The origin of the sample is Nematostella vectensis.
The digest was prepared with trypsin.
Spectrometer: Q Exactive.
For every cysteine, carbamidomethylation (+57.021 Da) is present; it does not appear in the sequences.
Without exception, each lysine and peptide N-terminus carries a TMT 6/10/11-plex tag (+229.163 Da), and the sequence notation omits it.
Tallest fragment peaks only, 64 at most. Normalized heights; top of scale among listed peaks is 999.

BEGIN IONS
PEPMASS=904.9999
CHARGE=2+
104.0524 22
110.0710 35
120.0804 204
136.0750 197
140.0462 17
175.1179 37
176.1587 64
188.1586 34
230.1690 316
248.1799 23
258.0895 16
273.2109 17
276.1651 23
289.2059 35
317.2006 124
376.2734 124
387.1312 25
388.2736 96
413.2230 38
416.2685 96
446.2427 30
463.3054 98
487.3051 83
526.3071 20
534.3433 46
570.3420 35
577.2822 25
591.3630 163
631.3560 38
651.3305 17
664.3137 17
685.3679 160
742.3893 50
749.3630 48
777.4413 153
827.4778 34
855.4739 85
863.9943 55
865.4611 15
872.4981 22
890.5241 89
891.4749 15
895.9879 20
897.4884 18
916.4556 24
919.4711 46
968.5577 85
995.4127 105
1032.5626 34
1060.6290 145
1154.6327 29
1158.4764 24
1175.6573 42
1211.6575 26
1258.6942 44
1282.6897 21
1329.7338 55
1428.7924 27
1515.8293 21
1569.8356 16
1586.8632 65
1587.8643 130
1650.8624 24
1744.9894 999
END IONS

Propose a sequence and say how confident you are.
SVAM[+15.9949]DGLLWGASK (99%)

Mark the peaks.
376.2734 [y1], 463.3054 [y2], 534.3433 [y3], 591.3630 [y4], 777.4413 [y5], 890.5241 [y6], 1060.6290 [y8], 1175.6573 [y9], 317.2006 [b1], 416.2685 [b2], 487.3051 [b3], 749.3630 [b5], 919.4711 [b7], 1032.5626 [b8], 1258.6942 [y10-CH4SO], 1329.7338 [y11-CH4SO], 1428.7924 [y12-CH4SO], 570.3420 [b4-CH4SO], 685.3679 [b5-CH4SO], 742.3893 [b6-CH4SO], 855.4739 [b7-CH4SO], 968.5577 [b8-CH4SO], 1154.6327 [b9-CH4SO], 1211.6575 [b10-CH4SO], 1282.6897 [b11-CH4SO], 289.2059 [a1], 388.2736 [a2], 891.4749 [a7], 895.9879 [p-H2O++], 104.0524 [Imm-M], 230.1690 [intact tag]